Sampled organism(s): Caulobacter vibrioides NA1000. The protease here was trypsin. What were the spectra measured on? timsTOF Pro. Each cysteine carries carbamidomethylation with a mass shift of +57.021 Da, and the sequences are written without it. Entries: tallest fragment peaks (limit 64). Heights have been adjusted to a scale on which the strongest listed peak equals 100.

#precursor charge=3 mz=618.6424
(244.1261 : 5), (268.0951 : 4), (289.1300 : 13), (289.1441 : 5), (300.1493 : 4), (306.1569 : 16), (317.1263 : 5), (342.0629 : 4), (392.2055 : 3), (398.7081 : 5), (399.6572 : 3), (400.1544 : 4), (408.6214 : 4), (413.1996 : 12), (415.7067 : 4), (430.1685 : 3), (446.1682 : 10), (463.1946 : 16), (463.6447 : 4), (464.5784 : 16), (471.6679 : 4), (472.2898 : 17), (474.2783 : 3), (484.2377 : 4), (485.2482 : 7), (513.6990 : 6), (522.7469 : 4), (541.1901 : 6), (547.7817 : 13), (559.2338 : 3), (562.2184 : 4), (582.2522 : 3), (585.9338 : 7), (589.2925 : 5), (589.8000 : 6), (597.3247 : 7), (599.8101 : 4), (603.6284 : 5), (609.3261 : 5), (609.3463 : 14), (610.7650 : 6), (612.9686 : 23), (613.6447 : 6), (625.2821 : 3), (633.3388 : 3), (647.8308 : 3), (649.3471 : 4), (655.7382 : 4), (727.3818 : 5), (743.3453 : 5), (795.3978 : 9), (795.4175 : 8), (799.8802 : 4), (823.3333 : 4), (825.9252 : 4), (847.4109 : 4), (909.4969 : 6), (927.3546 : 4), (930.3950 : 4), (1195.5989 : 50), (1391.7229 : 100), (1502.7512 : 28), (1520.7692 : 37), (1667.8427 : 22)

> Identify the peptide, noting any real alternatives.
1. WFEPVTDAIADHPVTR (prob. 99%)

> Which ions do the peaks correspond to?
306.1569 (a2) | 413.1996 (internal PVTD) | 463.1946 (b3) | 464.5784 (y13³⁺) | 472.2898 (y4) | 484.2377 (internal PVTDA) | 547.7817 (y10²⁺) | 589.2925 (y11-H2O²⁺) | 589.8000 (y11-NH3²⁺) | 597.3247 (internal PVTDAI) | 609.3463 (y5) | 612.9686 (precursor-NH3³⁺) | 647.8308 (y12²⁺) | 795.4175 (y7) | 825.9252 (y15-NH3²⁺) | 1195.5989 (y11) | 1391.7229 (y13) | 1502.7512 (y14-H2O) | 1520.7692 (y14) | 1667.8427 (y15)